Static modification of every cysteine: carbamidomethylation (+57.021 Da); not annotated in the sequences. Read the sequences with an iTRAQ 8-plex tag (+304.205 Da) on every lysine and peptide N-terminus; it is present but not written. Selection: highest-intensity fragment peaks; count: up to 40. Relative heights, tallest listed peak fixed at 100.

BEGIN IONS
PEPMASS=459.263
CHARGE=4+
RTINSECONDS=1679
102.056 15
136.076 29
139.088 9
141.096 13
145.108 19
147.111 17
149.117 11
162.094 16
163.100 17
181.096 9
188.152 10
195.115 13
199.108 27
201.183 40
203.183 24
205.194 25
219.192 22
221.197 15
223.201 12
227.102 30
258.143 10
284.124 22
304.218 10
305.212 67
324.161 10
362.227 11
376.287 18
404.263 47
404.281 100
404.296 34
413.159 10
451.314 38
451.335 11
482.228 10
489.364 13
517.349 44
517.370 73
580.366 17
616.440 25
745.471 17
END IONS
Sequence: VLVEPPEGEEK - 99%
Modified residues: only the fixed ones
Monoisotopic mass: 1833.0345 Da
Matched intensity: 42%
Species: Felis catus
Interpreted peaks: 451.31 [y1 +K], 580.37 [y2 +E], 404.28 [b1 +V], 517.37 [b2 +L], 616.44 [b3 +V], 745.47 [b4 +E], 376.29 [a1], 489.36 [a2], 284.12 [internal PEG], 102.06 [imm. E], 305.21 [cleaved tag]

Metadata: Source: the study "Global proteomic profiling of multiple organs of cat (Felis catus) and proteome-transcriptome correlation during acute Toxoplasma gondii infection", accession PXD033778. Taxonomy: Felis catus. Recorded for this sample: time: 7 days post-infection. Peptides were generated by digestion with trypsin. Instrument used: TripleTOF 5600.